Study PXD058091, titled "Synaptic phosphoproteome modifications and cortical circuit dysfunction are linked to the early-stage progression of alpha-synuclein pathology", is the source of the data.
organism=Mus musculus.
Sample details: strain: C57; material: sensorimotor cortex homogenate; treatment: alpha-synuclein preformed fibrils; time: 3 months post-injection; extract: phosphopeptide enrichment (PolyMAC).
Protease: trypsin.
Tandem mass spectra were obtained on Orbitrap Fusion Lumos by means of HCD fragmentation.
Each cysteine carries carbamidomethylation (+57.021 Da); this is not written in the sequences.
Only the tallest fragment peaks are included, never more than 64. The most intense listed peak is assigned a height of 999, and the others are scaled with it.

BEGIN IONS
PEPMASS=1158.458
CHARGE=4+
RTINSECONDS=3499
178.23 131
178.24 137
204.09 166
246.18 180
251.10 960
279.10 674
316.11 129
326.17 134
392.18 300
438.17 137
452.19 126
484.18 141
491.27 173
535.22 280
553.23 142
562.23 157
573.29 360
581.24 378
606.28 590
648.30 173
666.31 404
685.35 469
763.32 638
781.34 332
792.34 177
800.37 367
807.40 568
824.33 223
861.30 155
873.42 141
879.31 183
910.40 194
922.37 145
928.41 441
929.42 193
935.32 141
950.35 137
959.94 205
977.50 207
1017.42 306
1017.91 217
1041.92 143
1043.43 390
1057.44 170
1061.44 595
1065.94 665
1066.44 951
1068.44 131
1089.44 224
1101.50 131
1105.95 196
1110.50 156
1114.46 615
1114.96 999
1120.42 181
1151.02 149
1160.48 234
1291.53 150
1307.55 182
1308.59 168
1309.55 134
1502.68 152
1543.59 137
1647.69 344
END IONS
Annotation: y4 = 491.27, y6 = 685.35, y7 = 800.37, y8 = 929.42, y9 = 1089.44, y10 = 1160.48, y11 = 1307.55, y14 = 1647.69, y17^2 = 1017.42, y18^2 = 1065.94, y19^2 = 1114.46, b2 = 279.10, b3 = 392.18, y18-17^2 = 1057.44, y19-17^2 = 1105.95, a2 = 251.10, internal-PPPC = 452.19, internal-PPCE = 484.18, internal-PPPCE = 581.24, y18^2+i = 1066.44, y19^2+i = 1114.96
Interpretation: DYLCDGQEDCRDGSDELGCASPPPCEPNEFACEN[Deamidated]GHCALK - high, 90%
Mods: deamidation on N34
Monoisotopic mass: 4629.7818 Da
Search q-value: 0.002
Taxon: Mus musculus